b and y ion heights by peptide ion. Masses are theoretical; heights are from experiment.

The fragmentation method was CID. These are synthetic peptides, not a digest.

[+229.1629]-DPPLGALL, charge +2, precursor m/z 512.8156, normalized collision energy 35
245.1860	200	y2
373.2445	80	y4
652.3867	120	b4
780.4453	999	b6
893.5294	80	b7

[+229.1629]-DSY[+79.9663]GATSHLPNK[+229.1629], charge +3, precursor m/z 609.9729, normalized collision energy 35
188.6415	10	y1^2+
245.6630	10	y2^2+
294.1894	20	y3^2+
345.1971	60	b1
350.7314	30	y4^2+
376.2757	220	y1
419.2608	30	y5^2+
432.2292	100	b2
462.7769	30	y6^2+
490.3187	70	y2
513.3007	50	y7^2+
548.8193	70	y8^2+
564.7316	569	b8^2+
577.3300	529	y9^2+
587.3714	999	y3
621.2737	260	b9^2+
669.8000	50	b10^2+
675.2589	40	b3
700.4555	110	y4
726.8215	50	b11^2+
732.2803	20	b4
742.3608	50	y11^2+
803.3174	50	b5
837.5144	80	y5
904.3651	30	b6
991.3971	30	b7

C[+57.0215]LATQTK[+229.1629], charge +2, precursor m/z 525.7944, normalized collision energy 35
274.1220	310	b2
345.1591	739	b3
353.7185	30	y4^2+
376.2757	500	y1
389.2370	40	y5^2+
445.7791	50	y6^2+
446.2068	340	b4
477.3234	999	y2
574.2654	320	b5
605.3820	519	y3
675.3130	160	b6
706.4297	799	y4
777.4668	679	y5

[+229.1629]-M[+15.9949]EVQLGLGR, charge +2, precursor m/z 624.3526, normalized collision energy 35
175.1190	30	y1
201.6266	10	y4^2+
232.1404	60	y2
345.2245	70	y3
377.2056	200	b1
402.2459	220	y4
506.2482	609	b2
515.3300	370	y5
605.3166	250	b3
643.3886	250	y6
733.3752	340	b4
742.4570	999	y7
846.4592	290	b5
871.4996	480	y8
903.4807	300	b6
1016.5648	230	b7
1073.5863	220	b8

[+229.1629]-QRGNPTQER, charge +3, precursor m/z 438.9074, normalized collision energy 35
175.1190	170	y1
257.6686	50	b2^2+
286.1793	20	b3^2+
304.1616	20	y2
315.6639	90	y5^2+
343.2008	90	b4^2+
358.2288	40	b1
372.6854	20	y6^2+
391.7272	50	b5^2+
401.1961	40	y7^2+
432.2201	260	y3
442.2510	20	b6^2+
479.2467	10	y8^2+
506.2803	230	b7^2+
533.2678	80	y4
571.3514	999	b3
630.3206	120	y5
685.3943	10	b4
744.3635	10	y6
801.3849	30	y7

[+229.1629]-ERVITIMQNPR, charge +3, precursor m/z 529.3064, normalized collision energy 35
175.1190	70	y1
257.6403	10	y4^2+
258.1606	190	b2^2+
272.1717	140	y2
307.6948	50	b3^2+
323.1605	40	y5^2+
359.2128	90	b1
364.2368	50	b4^2+
379.7025	20	y6^2+
386.2146	80	y3
414.7607	120	b5^2+
430.2263	30	y7^2+
471.3027	200	b6^2+
486.7684	90	y8^2+
514.2732	999	y4
515.3139	430	b2
536.3026	30	y9^2+
536.8229	150	b7^2+
600.8522	589	b8^2+
614.3823	160	b3
645.3137	470	y5
657.8737	959	b9^2+
706.4001	160	b10^2+
727.4664	20	b4
758.3978	200	y6
828.5141	40	b5
859.4454	200	y7
941.5981	40	b6
972.5295	40	y8
1071.5979	50	y9
1072.6387	60	b7
1200.6971	10	b8

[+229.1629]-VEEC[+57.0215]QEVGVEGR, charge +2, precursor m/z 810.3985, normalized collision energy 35
232.1404	110	y2
329.2386	400	b1
361.1830	20	y3
373.1956	20	y7^2+
458.2812	539	b2
517.2729	569	y5
587.3238	480	b3
616.3413	549	y6
646.2828	110	y11^2+
745.3839	559	y7
747.3544	380	b4
873.4424	110	y8
875.4130	390	b5
1004.4556	999	b6
1033.4731	599	y9
1103.5240	899	b7
1160.5455	330	b8
1162.5157	390	y10
1259.6139	290	b9
1291.5583	869	y11
1388.6565	679	b10
1445.6780	130	b11

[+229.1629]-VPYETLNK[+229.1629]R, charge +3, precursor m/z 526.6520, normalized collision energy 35
175.1190	44	y1
266.6920	22	y2^2+
329.2386	355	b1
380.2556	33	y4^2+
426.2914	11	b2
430.7794	11	y5^2+
495.3007	22	y6^2+
576.8323	22	y7^2+
589.3547	89	b3
625.3588	999	y8^2+
646.4198	11	y3
702.4186	144	b8^2+
718.3973	333	b4
819.4450	78	b5
860.5515	11	y5

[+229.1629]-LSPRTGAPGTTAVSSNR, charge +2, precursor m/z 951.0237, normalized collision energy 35
343.2543	240	b1
376.1939	160	y3
430.2863	320	b2
446.7278	80	y9^2+
463.2259	120	y4
527.3391	40	b3
562.2944	80	y5
584.3378	80	b10^2+
633.3315	160	y6
634.8616	200	b11^2+
670.3802	360	b12^2+
683.4402	360	b4
687.8578	160	y14^2+
719.9144	400	b13^2+
734.3792	160	y7
736.3842	799	y15^2+
763.4304	360	b14^2+
779.9003	360	y16^2+
784.4879	200	b5
806.9464	200	b15^2+
835.4268	160	y8
841.5093	240	b6
863.9679	879	b16^2+
892.4483	200	y9
912.5464	999	b7
989.5010	639	y10
1060.5382	80	y11
1066.6206	120	b9
1117.5596	559	y12
1167.6683	120	b10
1218.6073	639	y13
1268.7161	160	b11
1339.7532	160	b12
1438.8215	400	b13
1525.8535	200	b14
1558.7932	40	y16
1612.8856	200	b15
1726.9286	999	b16

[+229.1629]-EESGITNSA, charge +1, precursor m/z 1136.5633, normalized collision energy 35
359.2128	100	b1
488.2554	270	b2
575.2874	240	b3
632.3089	589	b4
649.3151	10	y7
745.3929	999	b5
778.3577	20	y8
846.4406	470	b6
960.4836	759	b7
1047.5156	589	b8

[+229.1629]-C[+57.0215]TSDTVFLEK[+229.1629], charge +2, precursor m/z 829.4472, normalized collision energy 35
376.2757	769	y1
390.2009	140	b1
491.2485	90	b2
505.3183	260	y2
540.8105	30	y7^2+
578.2806	60	b3
584.3266	20	y8^2+
618.4024	270	y3
634.8504	30	y9^2+
693.3075	989	b4
765.4708	589	y4
794.3552	290	b5
864.5392	140	y5
893.4236	340	b6
965.5869	999	y6
1040.4921	320	b7
1080.6139	120	y7
1153.5760	280	b8
1167.6459	180	y8
1268.6936	260	y9
1282.6187	450	b9

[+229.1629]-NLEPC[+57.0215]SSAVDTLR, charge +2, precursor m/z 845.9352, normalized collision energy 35
344.2131	170	b1
389.2507	260	y3
457.2972	160	b2
504.2776	30	y4
586.3398	679	b3
603.3461	20	y5
674.3832	20	y6
683.3926	10	b4
761.4152	40	y7
930.4553	30	b6
1008.4778	20	y9
1017.4872	30	b7
1088.5244	100	b8
1105.5306	999	y10
1187.5928	70	b9
1234.5732	160	y11
1302.6198	360	b10
1347.6573	110	y12
1403.6674	30	b11
1516.7515	50	b12

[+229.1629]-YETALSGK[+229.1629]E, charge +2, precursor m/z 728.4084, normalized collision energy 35
393.2336	260	b1
467.7740	10	y7^2+
505.3183	90	y2
522.2761	539	b2
532.2953	20	y8^2+
562.3398	360	y3
623.3238	330	b3
649.3718	719	y4
654.8818	999	b8^2+
694.3609	460	b4
762.4559	380	y5
807.4450	440	b5
833.4930	320	y6
894.4770	200	b6
934.5406	609	y7
951.4985	40	b7
1063.5833	370	y8

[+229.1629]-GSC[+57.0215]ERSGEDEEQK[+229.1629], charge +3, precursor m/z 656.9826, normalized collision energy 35
376.2757	78	y1
410.2027	39	b5^2+
482.2294	78	b7^2+
504.3343	157	y2
532.2589	118	y7^2+
534.2543	98	b3
546.7507	176	b8^2+
575.7749	39	y8^2+
604.2642	999	b9^2+
633.3769	118	y3
663.2969	78	b4
668.7855	118	b10^2+
733.3068	118	b11^2+
762.4195	411	y4
797.3361	39	b12^2+
798.3621	39	y11^2+
819.3981	98	b5
841.8781	98	y12^2+
877.4465	59	y5
906.4301	353	b6
1063.5105	39	y7
1150.5425	39	y8
1207.5211	59	b9